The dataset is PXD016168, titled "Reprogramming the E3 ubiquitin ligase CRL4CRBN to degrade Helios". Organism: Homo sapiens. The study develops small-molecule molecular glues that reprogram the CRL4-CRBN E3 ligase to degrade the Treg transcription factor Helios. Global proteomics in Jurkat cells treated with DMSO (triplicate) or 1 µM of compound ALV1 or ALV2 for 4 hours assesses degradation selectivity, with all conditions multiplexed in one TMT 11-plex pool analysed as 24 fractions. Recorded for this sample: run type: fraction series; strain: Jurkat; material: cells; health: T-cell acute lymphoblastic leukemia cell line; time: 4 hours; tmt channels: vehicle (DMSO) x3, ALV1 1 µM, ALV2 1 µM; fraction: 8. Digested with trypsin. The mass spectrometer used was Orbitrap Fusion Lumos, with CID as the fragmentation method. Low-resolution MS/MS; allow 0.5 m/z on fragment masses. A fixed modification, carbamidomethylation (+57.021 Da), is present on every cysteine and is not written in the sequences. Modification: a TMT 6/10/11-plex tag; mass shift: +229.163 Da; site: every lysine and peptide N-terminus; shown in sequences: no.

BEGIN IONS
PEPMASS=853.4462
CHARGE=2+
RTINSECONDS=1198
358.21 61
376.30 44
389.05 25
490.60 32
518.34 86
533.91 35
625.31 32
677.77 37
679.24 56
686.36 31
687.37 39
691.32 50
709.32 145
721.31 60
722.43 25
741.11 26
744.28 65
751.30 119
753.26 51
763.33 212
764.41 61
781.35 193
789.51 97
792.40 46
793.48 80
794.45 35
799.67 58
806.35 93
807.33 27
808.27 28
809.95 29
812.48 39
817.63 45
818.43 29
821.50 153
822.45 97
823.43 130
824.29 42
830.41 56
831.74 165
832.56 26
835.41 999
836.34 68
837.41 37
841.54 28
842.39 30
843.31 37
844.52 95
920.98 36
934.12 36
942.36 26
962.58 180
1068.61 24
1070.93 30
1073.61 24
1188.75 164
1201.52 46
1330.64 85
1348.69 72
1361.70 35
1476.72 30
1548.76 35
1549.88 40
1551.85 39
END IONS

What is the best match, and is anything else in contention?
QCPEPTSTAEK - 99%

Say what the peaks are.
y(7) = 962.58; y(9) = 1188.75; b(5)-H2O = 823.43; parent-H2O 2+ = 844.52; b(2) = 518.34; b(10) = 1330.64; y(10) = 1348.69; b(4) = 744.28; b(1) = 358.21; b(9) = 1201.52; y(1) = 376.30; b(5)-H2O 13C = 824.29; b(5) = 841.54; b(6) = 942.36; y(8)-H2O = 1073.61

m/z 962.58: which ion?
The peak at m/z 962.58 comes from y(7), that is, the last 7 residues (PTSTAEK), charge 1+.

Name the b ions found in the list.
b1, b2, b4, b5, b6, b9 and b10.

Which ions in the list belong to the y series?
y1, y7, y9 and y10.